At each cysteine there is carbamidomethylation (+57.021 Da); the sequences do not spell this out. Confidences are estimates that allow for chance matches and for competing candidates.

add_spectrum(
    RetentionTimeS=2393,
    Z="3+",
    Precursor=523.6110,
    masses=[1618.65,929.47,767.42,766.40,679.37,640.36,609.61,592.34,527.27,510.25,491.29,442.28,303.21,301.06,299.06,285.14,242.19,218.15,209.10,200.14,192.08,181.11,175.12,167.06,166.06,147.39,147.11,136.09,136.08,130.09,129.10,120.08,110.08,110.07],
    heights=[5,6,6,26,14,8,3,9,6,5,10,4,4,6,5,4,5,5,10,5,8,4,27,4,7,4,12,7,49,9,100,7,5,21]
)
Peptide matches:
  KFHNLYSSTSTKR 0.99
PTMs: none | Molecular formula: C69H109N21O21 | Monoisotopic mass: 1567.8107 Da | Precursor error: +0.3 ppm | Share of listed intensity explained: 47% | Bond coverage: 8 of 12 | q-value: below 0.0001 | Measured neutral mass: 1567.811 Da | Order taken from the database: K1-N4, S10-T11
Labelled peaks: imm(H) 110.07; imm(F) 120.08; imm(Y) 136.08; y1 175.12; y2 303.21; y4 491.29; b4-NH3 510.25; b4 527.27; y5 592.34; b5 640.36; y6 679.37; y7 766.40; y8 929.47

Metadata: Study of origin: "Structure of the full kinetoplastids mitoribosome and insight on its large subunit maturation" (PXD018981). The study covers Leishmania tarentolae and Trypanosoma cruzi cruzi. Cleaved with trypsin. Instrument: Q Exactive, HCD.